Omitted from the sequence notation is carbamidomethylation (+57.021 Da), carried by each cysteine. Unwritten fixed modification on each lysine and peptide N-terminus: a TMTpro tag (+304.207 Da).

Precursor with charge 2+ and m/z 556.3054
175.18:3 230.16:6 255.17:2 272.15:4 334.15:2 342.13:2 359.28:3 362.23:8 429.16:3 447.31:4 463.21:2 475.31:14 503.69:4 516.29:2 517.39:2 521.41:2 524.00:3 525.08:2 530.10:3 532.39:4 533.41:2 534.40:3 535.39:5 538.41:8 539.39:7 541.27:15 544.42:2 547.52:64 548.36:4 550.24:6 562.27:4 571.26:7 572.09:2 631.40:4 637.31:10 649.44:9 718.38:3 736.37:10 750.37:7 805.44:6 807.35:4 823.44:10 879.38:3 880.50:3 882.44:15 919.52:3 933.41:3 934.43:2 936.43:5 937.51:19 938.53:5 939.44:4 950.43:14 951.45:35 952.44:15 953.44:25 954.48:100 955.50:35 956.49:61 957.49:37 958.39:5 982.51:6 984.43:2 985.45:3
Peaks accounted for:
175.18 y1
272.15 y2-17
334.15 a1
362.23 b1
447.31 a2
463.21 y4
475.31 b2
534.40 a3
544.42 b3-18
547.52 parent-18^2
550.24 y5
562.27 b3
631.40 b4-18
637.31 y6
649.44 b4
718.38 b5-18
736.37 b5
750.37 y7
805.44 b6-18
823.44 b6
919.52 b7-18
937.51 b7
938.53 b7+i
Top candidate: GLSSSSNR (prob. 99%)
PTMs: only the fixed ones
Error: +0.8 ppm
Explained intensity: 30%
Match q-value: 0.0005
Residues whose order the peaks leave open: none

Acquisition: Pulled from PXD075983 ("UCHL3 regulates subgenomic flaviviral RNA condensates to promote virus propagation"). Sample species: Homo sapiens. The sample: strain: HEK293; material: streptavidin pulldown of cell lysate; extract: biotinylated proteins (BASU proximity labelling, streptavidin enrichment); mixed conditions: ZIKV sfRNA-BoxB or control RNA motif, Zika virus or mock infection. The enzyme used for digestion was trypsin. Setup: Q Exactive HF, CID. Fragment masses are of low resolution, good to about 0.5 m/z.